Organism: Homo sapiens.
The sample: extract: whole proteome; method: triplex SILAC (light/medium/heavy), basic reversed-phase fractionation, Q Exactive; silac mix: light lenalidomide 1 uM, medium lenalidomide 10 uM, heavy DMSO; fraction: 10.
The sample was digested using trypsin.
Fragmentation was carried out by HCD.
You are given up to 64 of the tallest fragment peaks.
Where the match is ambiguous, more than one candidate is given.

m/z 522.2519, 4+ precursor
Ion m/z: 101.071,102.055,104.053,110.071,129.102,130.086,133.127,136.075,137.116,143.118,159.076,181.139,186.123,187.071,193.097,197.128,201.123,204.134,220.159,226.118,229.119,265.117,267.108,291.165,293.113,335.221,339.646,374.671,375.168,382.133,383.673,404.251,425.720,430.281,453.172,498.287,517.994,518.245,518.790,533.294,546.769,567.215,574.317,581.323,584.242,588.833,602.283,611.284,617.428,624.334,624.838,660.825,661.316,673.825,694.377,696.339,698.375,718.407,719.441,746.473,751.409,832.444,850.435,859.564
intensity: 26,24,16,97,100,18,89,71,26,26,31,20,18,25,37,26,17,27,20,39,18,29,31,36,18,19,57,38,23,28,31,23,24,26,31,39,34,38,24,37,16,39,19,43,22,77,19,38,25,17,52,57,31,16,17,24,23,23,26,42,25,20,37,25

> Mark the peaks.
102.055 = immonium E | 104.053 = immonium M | 110.071 = immonium H | 129.102 = y1-H2O | 130.086 = y1-NH3 | 186.123 = y2-H2O | 204.134 = y2 | 267.108 = b2 | 291.165 = y3 | 339.646 = b6-NH3 2+ | 374.671 = b7-H2O 2+ | 375.168 = b10 3+ | 382.133 = b3 | 383.673 = b7 2+ | 404.251 = y4 | 453.172 = b4 | 517.994 = parent-NH3 4+ | 518.245 = parent-NH3 4+ isotope | 533.294 = y5 | 546.769 = y10 2+ | 567.215 = b5 | 602.283 = y11-H2O 2+ | 611.284 = y11 2+ | 660.825 = y12 2+ | 696.339 = y13 2+ | 718.407 = y7 | 832.444 = y8

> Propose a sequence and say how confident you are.
HEDANKAVEEMNGKEISGK
Confidence: 99%

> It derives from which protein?
Polyadenylate-binding protein 4 (PABPC4, Q13310), residues 241 to 259.